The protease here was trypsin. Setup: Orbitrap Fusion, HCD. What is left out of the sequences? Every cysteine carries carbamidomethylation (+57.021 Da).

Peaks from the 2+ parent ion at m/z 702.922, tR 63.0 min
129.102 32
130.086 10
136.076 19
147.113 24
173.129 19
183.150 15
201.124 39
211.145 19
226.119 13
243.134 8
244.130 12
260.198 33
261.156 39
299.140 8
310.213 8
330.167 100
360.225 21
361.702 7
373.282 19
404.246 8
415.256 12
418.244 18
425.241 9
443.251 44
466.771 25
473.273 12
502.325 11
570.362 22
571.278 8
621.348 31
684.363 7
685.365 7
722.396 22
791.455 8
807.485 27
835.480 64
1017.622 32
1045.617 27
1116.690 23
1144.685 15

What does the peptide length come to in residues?
Length: 12 residues.

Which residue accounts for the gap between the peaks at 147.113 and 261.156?
gap=114.043; residue=asparagine (N); residue mass=114.043

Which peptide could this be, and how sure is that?
HRIVDTIPIVNK (0.99)

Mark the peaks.
y1-H2O at 129.102, y1-NH3 at 130.086, y1 at 147.113, y2-NH3 at 244.130, y2 at 261.156, PIV internal at 310.213, DTI internal at 330.167, y3 at 360.225, b6 2+ at 361.702, b7 2+ at 418.244, b8 2+ at 466.771, y5 at 570.362, b5 at 621.348, b6 at 722.396, a7 at 807.485, b7 at 835.480, a9 at 1017.622, b9 at 1045.617, a10 at 1116.690, b10 at 1144.685

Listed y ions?
y1, y2, y3 and y5.

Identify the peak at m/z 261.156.
The ion at m/z 261.156 is y2, corresponding to the last 2 residues (NK), charge 1+.

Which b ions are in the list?
b5, b6, b7, b8, b9 and b10.